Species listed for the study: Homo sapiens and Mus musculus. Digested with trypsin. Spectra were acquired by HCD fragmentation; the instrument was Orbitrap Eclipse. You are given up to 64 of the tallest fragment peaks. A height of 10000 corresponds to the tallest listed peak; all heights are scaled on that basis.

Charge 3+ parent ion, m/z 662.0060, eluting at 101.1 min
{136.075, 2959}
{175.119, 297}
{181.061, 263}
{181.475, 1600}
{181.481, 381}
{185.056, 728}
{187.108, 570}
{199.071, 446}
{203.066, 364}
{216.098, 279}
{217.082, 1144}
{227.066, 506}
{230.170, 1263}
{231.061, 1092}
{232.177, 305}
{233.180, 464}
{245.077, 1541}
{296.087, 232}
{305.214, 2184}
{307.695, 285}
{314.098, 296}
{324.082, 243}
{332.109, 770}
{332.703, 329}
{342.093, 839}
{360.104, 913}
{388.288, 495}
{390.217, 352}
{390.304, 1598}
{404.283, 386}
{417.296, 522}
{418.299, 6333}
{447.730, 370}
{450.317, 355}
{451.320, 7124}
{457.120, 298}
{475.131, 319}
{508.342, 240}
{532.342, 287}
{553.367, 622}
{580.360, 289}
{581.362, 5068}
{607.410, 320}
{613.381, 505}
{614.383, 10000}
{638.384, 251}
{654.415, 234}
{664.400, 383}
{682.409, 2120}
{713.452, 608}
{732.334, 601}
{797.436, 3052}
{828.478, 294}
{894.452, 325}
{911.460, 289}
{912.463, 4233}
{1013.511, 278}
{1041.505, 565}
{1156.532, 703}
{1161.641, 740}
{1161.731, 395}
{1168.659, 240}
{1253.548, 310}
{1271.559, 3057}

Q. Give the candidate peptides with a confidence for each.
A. [TMTpro]-LYTDDEDDVYK[TMTpro]
P(correct): 0.99

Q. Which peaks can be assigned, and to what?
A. 136.075 = imm Y, 199.071 = int. TD-H2O, 203.066 = int. DD-CO, 217.082 = int. TD, 227.066 = int. DE-H2O, 231.061 = int. DD, 245.077 = int. DE, 305.214 = whole tag, 307.695 = y2++, 314.098 = int. TDD-H2O, 332.109 = int. TDD, 342.093 = int. DDE-H2O, 360.104 = int. DDE, 390.304 = a1, 418.299 = b1, 451.320 = y1, 475.131 = int. DDED, 553.367 = a2, 581.362 = b2, 614.383 = y2, 654.415 = a3, 664.400 = b3-H2O, 682.409 = b3, 713.452 = y3, 797.436 = b4, 828.478 = y4, 894.452 = b5-H2O, 912.463 = b5, 1013.511 = a6, 1041.505 = b6, 1156.532 = b7, 1253.548 = b8-H2O, 1271.559 = b8

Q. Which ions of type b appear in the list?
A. b1, b2, b3, b4, b5, b6, b7 and b8.

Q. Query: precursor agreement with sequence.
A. Error -0.4 ppm vs. calculated m/z 662.0063.